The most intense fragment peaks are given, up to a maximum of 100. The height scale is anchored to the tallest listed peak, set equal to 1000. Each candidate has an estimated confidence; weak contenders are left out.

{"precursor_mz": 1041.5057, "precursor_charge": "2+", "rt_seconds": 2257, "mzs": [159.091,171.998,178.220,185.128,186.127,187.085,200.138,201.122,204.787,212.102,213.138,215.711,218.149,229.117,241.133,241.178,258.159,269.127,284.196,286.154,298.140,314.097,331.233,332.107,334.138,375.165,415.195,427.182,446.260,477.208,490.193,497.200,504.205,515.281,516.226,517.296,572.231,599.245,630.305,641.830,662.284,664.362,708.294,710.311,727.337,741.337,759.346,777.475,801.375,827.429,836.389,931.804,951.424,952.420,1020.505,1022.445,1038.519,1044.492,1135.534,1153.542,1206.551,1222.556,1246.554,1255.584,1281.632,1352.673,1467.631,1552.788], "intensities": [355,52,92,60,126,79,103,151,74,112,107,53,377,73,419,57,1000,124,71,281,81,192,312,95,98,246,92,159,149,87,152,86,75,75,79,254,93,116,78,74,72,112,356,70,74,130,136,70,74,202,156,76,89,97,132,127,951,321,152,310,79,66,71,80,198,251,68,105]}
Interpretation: WVEDSLAKDPNYFADLAK
Probability correct: 99%
PTMs: none | Chemical formula: C96H140N22O30 | Mass error: -6.6 ppm | Intensity explained: 69% | Bond coverage: 13 of 17 | Taxon: Flavobacterium johnsoniae | Observed mass: 2080.997 Da
Marked peaks:
* 218.149 = y2
* 331.233 = y3
* 446.260 = y4
* 517.296 = y5
* 664.362 = y6
* 827.429 = y7
* 1038.519 = y9
* 1153.542 = y10
* 1281.632 = y11
* 1352.673 = y12
* 1552.788 = y14
* 286.154 = b2
* 415.195 = b3
* 801.375 = b7
* 1044.492 = b9
* 1255.584 = b11
* 200.138 = y2-18
* 201.122 = y2-17
* 1020.505 = y9-18
* 1135.534 = y10-18
* 599.245 = b5-18
* 258.159 = a2
* 185.128 = internal-LA
* 212.102 = internal-PN
* 229.117 = internal-VE
* 314.097 = internal-EDS-18
* 332.107 = internal-EDS
* 334.138 = internal-FAD
* 375.165 = internal-PNY
* 490.193 = internal-DPNY
* 497.200 = internal-YFAD
* 708.294 = internal-PNYFAD
* 159.091 = imm. W

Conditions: Biological source: Flavobacterium johnsoniae UW101. Cells fractionated into membrane, soluble and culture fluid; SDS-PAGE, 12 gel bands excised, in-gel trypsin digestion; label-free LC-MS/MS on Orbitrap Fusion Lumos. The digestion used trypsin. Tandem mass spectra were obtained on Orbitrap Fusion Lumos.